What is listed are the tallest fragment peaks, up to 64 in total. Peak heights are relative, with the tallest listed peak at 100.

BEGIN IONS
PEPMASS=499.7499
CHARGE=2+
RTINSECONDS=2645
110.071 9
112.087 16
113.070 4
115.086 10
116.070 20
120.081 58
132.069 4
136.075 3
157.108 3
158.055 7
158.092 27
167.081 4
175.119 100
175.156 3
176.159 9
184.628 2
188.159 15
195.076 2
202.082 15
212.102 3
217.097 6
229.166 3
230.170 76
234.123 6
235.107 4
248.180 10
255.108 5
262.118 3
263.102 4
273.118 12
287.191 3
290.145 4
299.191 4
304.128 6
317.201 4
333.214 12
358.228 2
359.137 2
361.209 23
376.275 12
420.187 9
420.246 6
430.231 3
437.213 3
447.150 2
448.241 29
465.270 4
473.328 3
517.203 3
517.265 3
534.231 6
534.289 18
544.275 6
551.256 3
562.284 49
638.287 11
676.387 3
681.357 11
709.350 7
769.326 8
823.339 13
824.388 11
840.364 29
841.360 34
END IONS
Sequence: [TMT6plex]-MSTAM[Oxidation]GR 0.80
Labelled peaks: 175.119 -> y1; 230.170 -> cleaved tag; 448.241 -> b2; 158.092 -> y1-NH3; 361.209 -> b1; 112.087 -> immonium R-NH3; 333.214 -> a1; 824.388 -> b6; 638.287 -> y6; 420.246 -> a2; 534.231 -> y5-NH3; 217.097 -> y4-NH3++; 551.256 -> y5; 157.108 -> y1-H2O; 430.231 -> b2-H2O

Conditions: The analysed material came from Homo sapiens. Sample conditions: strain: KKU-100; material: biliary tract cancer cells; extract: IMAC phosphopeptide enrichment. The sample was digested using trypsin. Spectra from Q Exactive.